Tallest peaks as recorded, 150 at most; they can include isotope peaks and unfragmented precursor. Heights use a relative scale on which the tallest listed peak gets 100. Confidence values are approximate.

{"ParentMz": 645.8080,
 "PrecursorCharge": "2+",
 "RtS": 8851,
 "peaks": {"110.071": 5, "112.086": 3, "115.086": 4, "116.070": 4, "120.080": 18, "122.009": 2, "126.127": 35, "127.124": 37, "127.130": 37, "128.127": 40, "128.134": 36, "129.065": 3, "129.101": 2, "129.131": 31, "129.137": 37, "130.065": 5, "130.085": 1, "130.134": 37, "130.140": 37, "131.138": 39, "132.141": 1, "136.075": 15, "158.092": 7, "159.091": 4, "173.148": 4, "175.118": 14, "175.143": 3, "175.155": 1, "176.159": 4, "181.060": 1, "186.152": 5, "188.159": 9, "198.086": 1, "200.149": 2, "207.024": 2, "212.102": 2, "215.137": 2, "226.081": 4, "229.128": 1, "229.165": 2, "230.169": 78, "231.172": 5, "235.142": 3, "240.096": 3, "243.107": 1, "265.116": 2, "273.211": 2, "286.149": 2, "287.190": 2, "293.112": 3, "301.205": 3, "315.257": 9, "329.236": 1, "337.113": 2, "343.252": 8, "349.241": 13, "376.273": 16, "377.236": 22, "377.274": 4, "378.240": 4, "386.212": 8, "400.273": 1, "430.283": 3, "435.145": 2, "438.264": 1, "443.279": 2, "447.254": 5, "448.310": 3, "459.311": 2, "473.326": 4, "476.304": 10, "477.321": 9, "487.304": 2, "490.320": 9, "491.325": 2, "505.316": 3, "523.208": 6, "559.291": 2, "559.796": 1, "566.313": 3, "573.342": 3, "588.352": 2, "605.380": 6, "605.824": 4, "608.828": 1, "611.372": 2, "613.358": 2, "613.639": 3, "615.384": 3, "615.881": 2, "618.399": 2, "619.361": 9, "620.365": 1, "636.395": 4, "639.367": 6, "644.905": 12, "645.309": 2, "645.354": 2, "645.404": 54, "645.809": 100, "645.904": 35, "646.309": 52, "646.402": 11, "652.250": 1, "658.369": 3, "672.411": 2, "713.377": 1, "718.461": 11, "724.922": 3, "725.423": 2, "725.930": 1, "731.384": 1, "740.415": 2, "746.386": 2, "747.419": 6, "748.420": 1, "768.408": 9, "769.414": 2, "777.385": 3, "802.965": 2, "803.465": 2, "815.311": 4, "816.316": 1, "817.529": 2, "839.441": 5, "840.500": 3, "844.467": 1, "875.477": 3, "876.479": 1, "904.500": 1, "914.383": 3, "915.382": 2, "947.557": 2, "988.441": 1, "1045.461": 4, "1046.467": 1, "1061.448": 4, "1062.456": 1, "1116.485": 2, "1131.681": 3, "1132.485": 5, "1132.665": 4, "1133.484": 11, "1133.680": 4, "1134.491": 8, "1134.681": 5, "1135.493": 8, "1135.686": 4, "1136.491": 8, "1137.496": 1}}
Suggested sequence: (tmt)-FVYEAC(mmts)GAR
Confidence: near certain, 99%
Competing matches: none
PTMs: a TMT 6/10/11-plex tag on the N-terminus and methylthio (MMTS) blocking on C6 | Calculated mass: 1289.6100 Da | Mass error: -6.6 ppm | Matched intensity: 62% | Bond coverage: 8 of 8 | Precursor neutral mass: 1289.601 Da
Peak identities: immonium R-NH3 112.086, immonium F 120.080, tag reporter 126.127, tag reporter 127.124, tag reporter 127.130, tag reporter 128.127, tag reporter 128.134, tag reporter 129.131, tag reporter 129.137, tag reporter 130.134, tag reporter 130.140, tag reporter 131.138, tag reporter 13C 132.141, immonium Y 136.075, y1-NH3 158.092, y1 175.118, y2-NH3 229.128, whole tag 230.169, whole tag 13C 231.172, y3-NH3 286.149, a1 349.241, b1 377.236, b1 13C 378.240, y4-NH3 435.145, a2 448.310, b2 476.304, y5 523.208, a3 611.372, b3 639.367, prec++ 645.809, prec++ 13C 646.309, y6 652.250, a4 740.415, b4 768.408, b4 13C 769.414, y7 815.311, y7 13C 816.316, b5 839.441, y8 914.383, y8 13C 915.382, b6 988.441, b7 1045.461, b7 13C 1046.467
Probably mixed in: (tmt)-FLEQQNQVLQTK(tmt) (3+), giving y1 376.273, y2 477.321, b2 490.320, y3 605.380, b3 619.361, y4 718.461, b4 747.419, y5 817.529, b5 875.477

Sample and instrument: Organisms in this study: Mus musculus and Rattus norvegicus. Digestion: trypsin. Instrument = Q Exactive HF.